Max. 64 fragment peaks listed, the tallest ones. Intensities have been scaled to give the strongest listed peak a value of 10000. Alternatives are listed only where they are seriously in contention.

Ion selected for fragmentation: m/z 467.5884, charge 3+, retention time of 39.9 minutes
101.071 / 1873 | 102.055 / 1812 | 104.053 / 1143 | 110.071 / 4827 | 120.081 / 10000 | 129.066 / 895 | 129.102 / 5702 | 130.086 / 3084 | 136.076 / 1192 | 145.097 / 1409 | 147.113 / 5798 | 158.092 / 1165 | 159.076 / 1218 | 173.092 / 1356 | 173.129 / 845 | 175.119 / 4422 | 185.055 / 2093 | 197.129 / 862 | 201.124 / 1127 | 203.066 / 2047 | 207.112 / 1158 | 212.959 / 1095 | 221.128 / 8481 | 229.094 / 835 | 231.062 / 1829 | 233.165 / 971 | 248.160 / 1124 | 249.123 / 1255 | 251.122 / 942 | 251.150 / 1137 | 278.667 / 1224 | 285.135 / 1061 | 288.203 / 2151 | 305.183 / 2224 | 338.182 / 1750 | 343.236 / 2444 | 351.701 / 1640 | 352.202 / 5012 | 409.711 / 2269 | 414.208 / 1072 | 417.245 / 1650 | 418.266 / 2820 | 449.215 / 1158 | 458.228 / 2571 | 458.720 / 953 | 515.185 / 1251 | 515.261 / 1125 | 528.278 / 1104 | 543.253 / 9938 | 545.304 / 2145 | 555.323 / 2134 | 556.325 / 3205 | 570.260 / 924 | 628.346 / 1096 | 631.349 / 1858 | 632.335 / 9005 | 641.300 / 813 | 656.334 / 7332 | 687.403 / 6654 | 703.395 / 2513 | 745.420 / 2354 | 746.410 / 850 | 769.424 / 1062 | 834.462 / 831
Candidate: REQELLSQELR (0.99)
PTMs: none
Formula: C58H101N19O21
Calculated monoisotopic mass: 1399.7419 Da
Precursor mass error: +1.0 ppm
Share of listed intensity explained: 31%
Backbone bonds with an ion: 8 of 10
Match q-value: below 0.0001
Organism: Bos taurus
Observed mass: 1399.743 Da
Assignments: 543.253 -> b4 | 632.335 -> y5 | 656.334 -> b5 | 175.119 -> y1 | 745.420 -> y6 | 288.203 -> y2 | 545.304 -> y4 | 101.071 -> Q immonium | 102.055 -> E immonium | 417.245 -> y3 | 158.092 -> y1-NH3 | 515.261 -> a4 | 528.278 -> y4-NH3 | 628.346 -> a5 | 414.208 -> b3 | 769.424 -> b6

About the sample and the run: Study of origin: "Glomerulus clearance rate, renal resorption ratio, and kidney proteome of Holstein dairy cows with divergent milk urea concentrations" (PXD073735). Organism of origin: Bos taurus. Experimental condition: strain: German Holstein; material: kidney cortex and medulla; medium: total mixed ration, 15% crude protein. The sample was digested using trypsin. The mass spectrometer used for acquisition was Q Exactive HF.